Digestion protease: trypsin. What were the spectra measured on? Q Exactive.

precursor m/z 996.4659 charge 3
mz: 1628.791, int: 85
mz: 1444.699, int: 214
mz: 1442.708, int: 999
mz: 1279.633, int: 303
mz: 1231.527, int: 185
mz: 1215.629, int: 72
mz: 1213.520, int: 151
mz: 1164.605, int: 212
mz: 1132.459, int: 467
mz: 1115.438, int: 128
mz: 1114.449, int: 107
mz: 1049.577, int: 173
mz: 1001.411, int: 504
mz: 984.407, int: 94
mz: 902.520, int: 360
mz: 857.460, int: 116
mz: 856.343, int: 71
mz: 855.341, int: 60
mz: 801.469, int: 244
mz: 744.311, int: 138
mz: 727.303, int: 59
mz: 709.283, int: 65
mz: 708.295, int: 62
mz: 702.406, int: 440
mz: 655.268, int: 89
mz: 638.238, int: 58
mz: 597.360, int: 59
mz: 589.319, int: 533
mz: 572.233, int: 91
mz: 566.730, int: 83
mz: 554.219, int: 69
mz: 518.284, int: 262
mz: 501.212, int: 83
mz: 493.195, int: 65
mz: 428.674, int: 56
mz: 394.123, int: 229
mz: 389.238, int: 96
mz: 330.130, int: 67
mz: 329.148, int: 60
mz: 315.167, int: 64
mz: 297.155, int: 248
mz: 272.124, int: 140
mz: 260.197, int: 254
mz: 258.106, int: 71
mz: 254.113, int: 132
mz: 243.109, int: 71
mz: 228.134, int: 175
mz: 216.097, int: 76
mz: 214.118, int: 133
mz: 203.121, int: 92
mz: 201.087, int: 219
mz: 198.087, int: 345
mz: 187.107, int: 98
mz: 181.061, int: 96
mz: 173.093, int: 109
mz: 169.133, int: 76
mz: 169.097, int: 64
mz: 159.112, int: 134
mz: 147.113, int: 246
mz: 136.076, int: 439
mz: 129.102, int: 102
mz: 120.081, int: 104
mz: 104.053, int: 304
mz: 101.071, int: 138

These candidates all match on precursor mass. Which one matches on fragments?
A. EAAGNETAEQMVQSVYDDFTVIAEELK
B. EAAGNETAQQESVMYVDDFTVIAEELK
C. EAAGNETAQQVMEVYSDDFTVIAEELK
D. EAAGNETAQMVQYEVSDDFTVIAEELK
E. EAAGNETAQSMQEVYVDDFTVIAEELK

Chosen: A (EAAGNETAEQMVQSVYDDFTVIAEELK). Matching the b and y ions to the spectrum gives 21 for A, 16 for B, 17 for C, 16 for D and 16 for E.

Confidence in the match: almost certain
Marked peaks: 147.113 is y1; 260.197 is y2; 389.238 is y3; 518.284 is y4; 589.319 is y5; 702.406 is y6; 801.469 is y7; 902.520 is y8; 1049.577 is y9; 1164.605 is y10; 1279.633 is y11; 1442.708 is y12; 1628.791 is y14; 201.087 is b2; 272.124 is b3; 329.148 is b4; 572.233 is b6; 744.311 is b8; 1001.411 is b10; 1132.459 is b11; 1231.527 is b12; 129.102 is y1-H2O; 254.113 is b3-H2O; 554.219 is b6-H2O; 655.268 is b7-H2O; 727.303 is b8-NH3; 855.341 is b9-H2O; 856.343 is b9-NH3; 984.407 is b10-NH3; 1114.449 is b11-H2O; 1115.438 is b11-NH3; 1213.520 is b12-H2O; 173.093 is a2; 159.112 is internal SV-CO; 169.097 is internal SV-H2O; 187.107 is internal SV; 198.087 is internal QS-H2O; 216.097 is internal QS; 228.134 is internal VQ; 243.109 is internal AGN; 258.106 is internal EQ; 297.155 is internal VQS-H2O; 315.167 is internal VQS; 330.130 is internal AEE; 394.123 is internal YDD; 493.195 is internal VYDD; 101.071 is Imm-Q; 104.053 is Imm-M; 120.081 is Imm-F; 136.076 is Imm-Y